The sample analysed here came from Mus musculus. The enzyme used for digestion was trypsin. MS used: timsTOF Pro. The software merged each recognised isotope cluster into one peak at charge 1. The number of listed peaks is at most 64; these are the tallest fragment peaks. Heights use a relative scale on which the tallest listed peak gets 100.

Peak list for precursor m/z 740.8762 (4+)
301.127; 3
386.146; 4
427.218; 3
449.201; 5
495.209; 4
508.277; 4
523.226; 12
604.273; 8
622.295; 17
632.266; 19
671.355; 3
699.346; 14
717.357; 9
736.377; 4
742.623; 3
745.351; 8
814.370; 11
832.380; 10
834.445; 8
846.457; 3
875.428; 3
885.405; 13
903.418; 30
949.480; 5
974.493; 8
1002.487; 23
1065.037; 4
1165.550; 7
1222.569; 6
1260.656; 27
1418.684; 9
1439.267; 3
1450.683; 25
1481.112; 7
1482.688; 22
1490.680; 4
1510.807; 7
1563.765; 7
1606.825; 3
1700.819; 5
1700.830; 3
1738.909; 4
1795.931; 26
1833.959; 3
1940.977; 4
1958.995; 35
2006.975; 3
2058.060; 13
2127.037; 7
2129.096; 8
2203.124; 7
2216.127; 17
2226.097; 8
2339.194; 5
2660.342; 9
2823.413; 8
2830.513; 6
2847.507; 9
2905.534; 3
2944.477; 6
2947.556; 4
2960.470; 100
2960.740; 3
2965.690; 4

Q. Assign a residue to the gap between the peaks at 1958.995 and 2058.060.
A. The two peaks differ by 99.065; this matches valine (V), residue mass 99.068.

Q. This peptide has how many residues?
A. The peptide has 26 residues.

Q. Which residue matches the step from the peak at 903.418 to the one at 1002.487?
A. The separation is 99.069, consistent with valine (V) at residue mass 99.068.

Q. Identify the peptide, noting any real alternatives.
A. HYHGHLSAVYGLDLHPTLDVLVTC[+57.0215]SR [99%]

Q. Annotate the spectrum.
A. 523.226 = y4; 622.295 = y5; 834.445 = y7; 949.480 = y8; 1260.656 = y11; 1510.807 = y13; 1738.909 = y15; 1795.931 = y16; 1958.995 = y17; 2058.060 = y18; 2129.096 = y19; 2216.127 = y20; 2660.342 = y24; 2823.413 = y25; 301.127 = b2; 495.209 = b4; 632.266 = b5; 745.351 = b6; 832.380 = b7; 903.418 = b8; 1002.487 = b9; 1165.550 = b10; 1222.569 = b11; 1450.683 = b13; 1563.765 = b14; 1700.830 = b15; 2127.037 = b19; 2226.097 = b20; 2339.194 = b21; 1940.977 = y17-H2O; 814.370 = b7-H2O; 885.405 = b8-H2O; 604.273 = a5; 717.357 = a6; 875.428 = a8; 974.493 = a9; 736.377 = precursor-H2O^4; 2960.470 = precursor; 427.218 = PTLD internal; 449.201 = YGLD internal